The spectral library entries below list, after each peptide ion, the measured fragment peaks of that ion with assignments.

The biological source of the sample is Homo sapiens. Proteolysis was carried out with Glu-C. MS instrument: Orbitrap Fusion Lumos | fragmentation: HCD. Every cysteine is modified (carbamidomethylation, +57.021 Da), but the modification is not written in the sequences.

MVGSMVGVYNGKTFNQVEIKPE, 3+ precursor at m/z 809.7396
110.072 = 0.068
120.081 = 0.136 = imm. F
129.103 = 0.554
136.062 = 0.090
136.076 = 0.125 = imm. Y
148.061 = 0.204 = y1
158.100 = 0.273
178.252 = 0.140
179.049 = 0.190
203.103 = 0.101
203.122 = 1.000 = a2
219.098 = 0.148
226.155 = 0.055 = int KP
231.098 = 0.117
231.117 = 0.293 = b2
233.165 = 0.059
242.187 = 0.116 = int IK
245.114 = 0.670 = y2
258.091 = 0.140 = int GSM-H2O
276.102 = 0.065 = int GSM
283.143 = 0.062
288.138 = 0.112 = b3
326.117 = 0.151
329.146 = 0.051
347.175 = 0.060 = a4
357.160 = 0.114 = b4-H2O
373.209 = 0.325 = y3
375.171 = 0.203 = b4
429.218 = 0.058
430.213 = 0.104
486.293 = 0.070 = y4
488.200 = 0.094 = b5-H2O
506.211 = 0.091 = b5
513.250 = 0.062
531.260 = 0.061
615.337 = 0.083 = y5
623.294 = 0.060
643.345 = 0.059
669.328 = 0.050
736.386 = 0.060
833.925 = 0.098 = y14^2+
904.452 = 0.052
911.970 = 0.209 = y16^2+
956.505 = 0.055 = y8
961.504 = 0.128 = y17^2+
1031.519 = 0.110
1090.546 = 0.063 = y20-NH3^2+
1099.052 = 0.118 = y20^2+
1099.553 = 0.211 = y20^2+ isotope
1102.594 = 0.059
1103.579 = 0.056 = y9
1129.584 = 0.120
1130.586 = 0.200
1181.564 = 0.061
1204.618 = 0.087 = y10
1292.646 = 0.065
1293.647 = 0.172
1337.646 = 0.073
1389.736 = 0.052 = y12
1422.738 = 0.053
1423.736 = 0.056
1440.709 = 0.054
1450.729 = 0.077
1451.732 = 0.081
Estimated probability: 99%